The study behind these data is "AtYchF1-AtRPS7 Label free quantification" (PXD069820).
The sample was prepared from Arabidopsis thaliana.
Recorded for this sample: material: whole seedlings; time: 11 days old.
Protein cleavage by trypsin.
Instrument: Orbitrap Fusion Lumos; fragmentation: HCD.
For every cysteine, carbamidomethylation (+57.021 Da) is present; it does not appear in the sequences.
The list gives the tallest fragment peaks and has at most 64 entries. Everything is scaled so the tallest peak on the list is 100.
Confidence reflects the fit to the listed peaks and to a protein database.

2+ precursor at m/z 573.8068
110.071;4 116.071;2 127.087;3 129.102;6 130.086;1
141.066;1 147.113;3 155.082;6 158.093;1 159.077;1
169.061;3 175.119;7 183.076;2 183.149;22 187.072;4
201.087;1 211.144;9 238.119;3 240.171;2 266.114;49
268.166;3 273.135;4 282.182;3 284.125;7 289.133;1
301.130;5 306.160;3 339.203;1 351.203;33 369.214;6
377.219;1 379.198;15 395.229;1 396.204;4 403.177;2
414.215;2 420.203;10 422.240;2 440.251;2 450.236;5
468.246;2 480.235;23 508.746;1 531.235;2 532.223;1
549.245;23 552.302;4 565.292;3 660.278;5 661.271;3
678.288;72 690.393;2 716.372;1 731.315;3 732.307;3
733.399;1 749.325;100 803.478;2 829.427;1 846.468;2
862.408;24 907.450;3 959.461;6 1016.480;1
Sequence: HYLPNGFK[+43.0058]K (30%); alternatively something unlisted (70%)
Ion assignments:
110.071;4[H immonium] 116.071;2[?] 127.087;3[?] 129.102;6[y1-H2O] 130.086;1[y1-NH3]
141.066;1[?] 147.113;3[y1] 155.082;6[?] 158.093;1[?] 159.077;1[?]
169.061;3[?] 175.119;7[?] 183.076;2[?] 183.149;22[?] 187.072;4[?]
201.087;1[?] 211.144;9[?] 238.119;3[?] 240.171;2[?] 266.114;49[?]
268.166;3[?] 273.135;4[a2] 282.182;3[?] 284.125;7[?] 289.133;1[?]
301.130;5[b2] 306.160;3[?] 339.203;1[?] 351.203;33[?] 369.214;6[?]
377.219;1[?] 379.198;15[?] 395.229;1[?] 396.204;4[b3-H2O] 403.177;2[?]
414.215;2[b3] 420.203;10[?] 422.240;2[?] 440.251;2[?] 450.236;5[?]
468.246;2[?] 480.235;23[?] 508.746;1[?] 531.235;2[?] 532.223;1[?]
549.245;23[?] 552.302;4[?] 565.292;3[prec-NH3^2] 660.278;5[?] 661.271;3[?]
678.288;72[?] 690.393;2[?] 716.372;1[y6-NH3] 731.315;3[?] 732.307;3[?]
733.399;1[y6] 749.325;100[?] 803.478;2[?] 829.427;1[?] 846.468;2[?]
862.408;24[?] 907.450;3[?] 959.461;6[?] 1016.480;1[?]